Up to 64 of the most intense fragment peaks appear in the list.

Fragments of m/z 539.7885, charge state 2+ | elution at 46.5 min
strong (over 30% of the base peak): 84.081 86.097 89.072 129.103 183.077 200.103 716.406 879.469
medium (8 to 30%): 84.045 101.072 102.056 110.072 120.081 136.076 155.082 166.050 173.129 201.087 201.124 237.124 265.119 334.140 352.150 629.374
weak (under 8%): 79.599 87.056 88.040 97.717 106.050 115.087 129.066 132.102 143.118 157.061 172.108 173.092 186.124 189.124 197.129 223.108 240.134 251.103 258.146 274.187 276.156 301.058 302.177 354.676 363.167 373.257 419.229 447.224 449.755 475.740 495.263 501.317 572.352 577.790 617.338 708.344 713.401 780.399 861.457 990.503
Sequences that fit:
1) AQYSGAQVRV (almost certain, 99%)
Mods: none
Formula: C46H75N15O15
Mass error: +5.3 ppm
Explained intensity: 46%
Cleavages seen: 7 of 9
Taxon: Homo sapiens
Neutral mass: 1077.562 Da
Residues the ladder does not order: A1-Q2, R9-V10
Marked peaks:
m/z 84.05: immonium Q-17
m/z 101.07: immonium Q
m/z 129.07: internal-GA
m/z 136.08: immonium Y
m/z 172.11: a2
m/z 183.08: b2-17
m/z 200.10: b2
m/z 223.11: internal-YS-28
m/z 251.10: internal-YS
m/z 274.19: y2
m/z 363.17: b3
m/z 373.26: y3
m/z 495.26: y9-18^2
m/z 501.32: y4
m/z 572.35: y5
m/z 629.37: y6
m/z 716.41: y7
m/z 861.46: y8-18
m/z 879.47: y8
m/z 990.50: y9-17

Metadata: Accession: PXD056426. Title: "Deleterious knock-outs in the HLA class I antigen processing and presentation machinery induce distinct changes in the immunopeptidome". Source species: Homo sapiens. Recorded for this sample: strain: HAP1; material: cultured cells; extract: HLA class I immunopeptides (W6/32 immunoprecipitation). Enzyme field: none; sample not digested. Setup: Q Exactive HF, HCD.